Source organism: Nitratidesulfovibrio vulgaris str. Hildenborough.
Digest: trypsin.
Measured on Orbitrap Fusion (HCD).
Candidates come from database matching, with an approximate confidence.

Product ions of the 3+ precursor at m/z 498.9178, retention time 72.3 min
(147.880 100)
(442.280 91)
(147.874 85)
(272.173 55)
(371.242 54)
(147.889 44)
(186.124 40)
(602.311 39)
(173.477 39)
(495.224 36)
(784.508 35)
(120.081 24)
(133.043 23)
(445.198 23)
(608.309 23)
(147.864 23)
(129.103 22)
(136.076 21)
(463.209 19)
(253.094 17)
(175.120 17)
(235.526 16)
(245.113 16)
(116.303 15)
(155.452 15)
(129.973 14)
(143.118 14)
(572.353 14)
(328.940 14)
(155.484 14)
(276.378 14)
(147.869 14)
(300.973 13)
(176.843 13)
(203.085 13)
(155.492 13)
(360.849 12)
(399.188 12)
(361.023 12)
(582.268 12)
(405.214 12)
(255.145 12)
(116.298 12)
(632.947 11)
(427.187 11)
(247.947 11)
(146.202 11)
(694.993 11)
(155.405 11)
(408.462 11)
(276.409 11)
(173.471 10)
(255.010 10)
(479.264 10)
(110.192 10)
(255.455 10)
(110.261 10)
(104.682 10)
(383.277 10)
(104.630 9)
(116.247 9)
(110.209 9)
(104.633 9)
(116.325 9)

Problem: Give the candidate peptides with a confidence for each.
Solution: IEHDLLGDC[Carbamidomethyl]AVPR
Confidence in the match: near certain, 99%

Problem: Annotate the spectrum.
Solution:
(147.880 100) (?)
(442.280 91) (y4)
(147.874 85) (?)
(272.173 55) (y2)
(371.242 54) (y3)
(147.889 44) (?)
(186.124 40) (y3 2+)
(602.311 39) (y5)
(173.477 39) (?)
(495.224 36) (b4)
(784.508 35) (?)
(120.081 24) (?)
(133.043 23) (imm(C(cam)))
(445.198 23) (?)
(608.309 23) (b5)
(147.864 23) (?)
(129.103 22) (?)
(136.076 21) (?)
(463.209 19) (?)
(253.094 17) (?)
(175.120 17) (y1)
(235.526 16) (?)
(245.113 16) (?)
(116.303 15) (?)
(155.452 15) (?)
(129.973 14) (?)
(143.118 14) (?)
(572.353 14) (?)
(328.940 14) (?)
(155.484 14) (?)
(276.378 14) (?)
(147.869 14) (?)
(300.973 13) (?)
(176.843 13) (?)
(203.085 13) (?)
(155.492 13) (?)
(360.849 12) (?)
(399.188 12) (?)
(361.023 12) (?)
(582.268 12) (?)
(405.214 12) (?)
(255.145 12) (y2-NH3)
(116.298 12) (?)
(632.947 11) (?)
(427.187 11) (?)
(247.947 11) (?)
(146.202 11) (?)
(694.993 11) (?)
(155.405 11) (?)
(408.462 11) (?)
(276.409 11) (?)
(173.471 10) (?)
(255.010 10) (?)
(479.264 10) (int HDLL)
(110.192 10) (?)
(255.455 10) (?)
(110.261 10) (?)
(104.682 10) (?)
(383.277 10) (?)
(104.630 9) (?)
(116.247 9) (?)
(110.209 9) (?)
(104.633 9) (?)
(116.325 9) (?)